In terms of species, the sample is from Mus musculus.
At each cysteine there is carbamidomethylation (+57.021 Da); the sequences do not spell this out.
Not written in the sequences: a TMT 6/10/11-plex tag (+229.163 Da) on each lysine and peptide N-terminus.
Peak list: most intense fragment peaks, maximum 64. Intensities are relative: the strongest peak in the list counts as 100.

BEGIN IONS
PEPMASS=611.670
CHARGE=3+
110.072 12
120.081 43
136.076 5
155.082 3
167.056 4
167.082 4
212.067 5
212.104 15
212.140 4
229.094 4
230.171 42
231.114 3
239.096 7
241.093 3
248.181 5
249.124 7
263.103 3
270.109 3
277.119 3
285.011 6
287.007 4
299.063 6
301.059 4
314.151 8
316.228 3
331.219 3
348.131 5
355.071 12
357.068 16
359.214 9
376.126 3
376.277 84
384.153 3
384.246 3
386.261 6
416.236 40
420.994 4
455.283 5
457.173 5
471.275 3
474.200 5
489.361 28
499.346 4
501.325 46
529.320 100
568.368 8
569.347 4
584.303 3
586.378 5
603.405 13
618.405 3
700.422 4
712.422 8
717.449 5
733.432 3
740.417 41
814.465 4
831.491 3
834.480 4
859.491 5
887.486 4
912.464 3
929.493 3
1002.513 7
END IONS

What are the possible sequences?
EGIKDGAT[+79.9663]M[+15.9949]K - fairly confident

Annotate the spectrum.
230.171 whole tag, 331.219 a1, 359.214 b1, 376.277 y1, 416.236 b2, 529.320 b3, 586.378 int. IKD

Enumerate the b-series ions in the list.
b1, b2 and b3.

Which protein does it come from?
RAC-alpha serine/threonine-protein kinase (Akt1, P31750), residues 298 to 307.

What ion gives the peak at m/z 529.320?
The peak at m/z 529.320 belongs to b3, i.e. the first 3 residues (EGI), charge 1+.